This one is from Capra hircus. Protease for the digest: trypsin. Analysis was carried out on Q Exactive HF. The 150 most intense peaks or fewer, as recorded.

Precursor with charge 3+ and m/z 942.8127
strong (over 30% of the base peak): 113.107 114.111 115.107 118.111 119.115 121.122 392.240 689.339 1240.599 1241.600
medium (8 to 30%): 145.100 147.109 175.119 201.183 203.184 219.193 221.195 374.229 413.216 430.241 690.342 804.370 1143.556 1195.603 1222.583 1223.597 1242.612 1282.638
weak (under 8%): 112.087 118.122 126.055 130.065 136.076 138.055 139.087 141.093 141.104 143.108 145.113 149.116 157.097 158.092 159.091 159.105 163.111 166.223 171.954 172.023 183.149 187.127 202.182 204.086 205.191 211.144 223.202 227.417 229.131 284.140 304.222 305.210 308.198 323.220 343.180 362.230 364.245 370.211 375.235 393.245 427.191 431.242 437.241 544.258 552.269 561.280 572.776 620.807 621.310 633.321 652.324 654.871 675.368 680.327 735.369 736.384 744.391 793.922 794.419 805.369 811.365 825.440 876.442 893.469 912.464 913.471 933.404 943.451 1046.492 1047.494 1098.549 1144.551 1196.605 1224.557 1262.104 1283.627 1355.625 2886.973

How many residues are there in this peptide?
It contains 20 residues.

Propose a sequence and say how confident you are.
{"(itraq8)-SPWSNK(itraq8)YDPPLEDGAMPSAR": "99%"}

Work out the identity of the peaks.
112.087  imm R-NH3
113.107  tag reporter
114.111  tag reporter
115.107  tag reporter
118.111  tag reporter
118.122  tag reporter
119.115  tag reporter
121.122  tag reporter
136.076  imm Y
158.092  y1-NH3
159.091  imm W
175.119  y1
183.149  int PL-CO
211.144  int PL
229.131  y2-NH3
284.140  int PW
305.210  whole tag
308.198  int PPL
364.245  a1
392.240  b1
393.245  b1 M+1
413.216  y4-NH3
430.241  y4
431.242  y4 M+1
437.241  int PPLE
544.258  y5-NH3
552.269  int PPLED
561.280  y5
620.807  y12²⁺
621.310  y12²⁺ M+1
654.871  b6²⁺
675.368  b3
689.339  y7
690.342  y7 M+1
744.391  b4-H2O
793.922  b8²⁺
794.419  b8²⁺ M+1
804.370  y8
805.369  y8 M+1
825.440  int NK(itraq8)YD
876.442  b5
933.404  y9
1046.492  y10
1047.494  y10 M+1
1143.556  y11
1144.551  y11 M+1
1222.583  y12-H2O
1223.597  y12-H2O M+1
1240.599  y12
1241.600  y12 M+1
1242.612  y12 M+2
1282.638  b18-NH3²⁺
1355.625  y13

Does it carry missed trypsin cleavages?
Yes: after K6 (1 in all).